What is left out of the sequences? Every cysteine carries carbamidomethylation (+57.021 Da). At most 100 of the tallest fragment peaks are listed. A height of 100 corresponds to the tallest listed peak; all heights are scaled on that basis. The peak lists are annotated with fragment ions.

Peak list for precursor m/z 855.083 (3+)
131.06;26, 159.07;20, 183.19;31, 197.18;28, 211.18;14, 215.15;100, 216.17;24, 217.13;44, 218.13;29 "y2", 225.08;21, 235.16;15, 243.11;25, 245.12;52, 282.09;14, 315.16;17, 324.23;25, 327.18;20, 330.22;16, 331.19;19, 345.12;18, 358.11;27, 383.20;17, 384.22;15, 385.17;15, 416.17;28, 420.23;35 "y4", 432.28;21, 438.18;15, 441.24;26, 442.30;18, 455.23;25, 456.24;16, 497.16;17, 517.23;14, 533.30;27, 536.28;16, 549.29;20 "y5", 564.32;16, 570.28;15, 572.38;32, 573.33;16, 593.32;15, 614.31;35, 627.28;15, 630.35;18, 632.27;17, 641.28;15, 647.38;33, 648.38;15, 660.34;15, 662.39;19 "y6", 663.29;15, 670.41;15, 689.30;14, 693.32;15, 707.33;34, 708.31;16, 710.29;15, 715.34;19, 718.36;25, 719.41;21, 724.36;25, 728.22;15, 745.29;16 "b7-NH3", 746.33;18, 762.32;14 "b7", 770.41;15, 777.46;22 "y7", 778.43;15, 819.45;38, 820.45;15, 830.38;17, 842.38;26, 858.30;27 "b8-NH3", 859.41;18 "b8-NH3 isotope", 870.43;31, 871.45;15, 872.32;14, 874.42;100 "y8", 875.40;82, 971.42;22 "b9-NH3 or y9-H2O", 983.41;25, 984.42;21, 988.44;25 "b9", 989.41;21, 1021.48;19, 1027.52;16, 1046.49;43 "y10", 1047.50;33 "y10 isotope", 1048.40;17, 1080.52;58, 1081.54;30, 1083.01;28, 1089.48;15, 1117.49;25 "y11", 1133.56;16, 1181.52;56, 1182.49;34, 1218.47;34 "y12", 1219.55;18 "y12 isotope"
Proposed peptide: NNSSQCALIPFITAGDPDLETTAK (confidence 0.99)
Calculated monoisotopic mass: 2562.2272 Da; Intensity explained: 20%; Cleavages seen: 11 of 23; From protein: Tryptophan synthase alpha chain (trpA, Q10W95); Location: 13-36; Measured neutral mass: 2562.227 Da; Order not shown by the fragments: N1-A7, P10-I12, G15-D16, A23-K24

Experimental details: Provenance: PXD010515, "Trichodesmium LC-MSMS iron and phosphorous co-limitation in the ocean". Taxon: Trichodesmium erythraeum IMS101. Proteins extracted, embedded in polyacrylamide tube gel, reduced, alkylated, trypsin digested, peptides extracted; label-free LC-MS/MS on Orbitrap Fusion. Protease used: trypsin. Spectra were acquired on Orbitrap Fusion. Fragment tolerance: 0.5 m/z.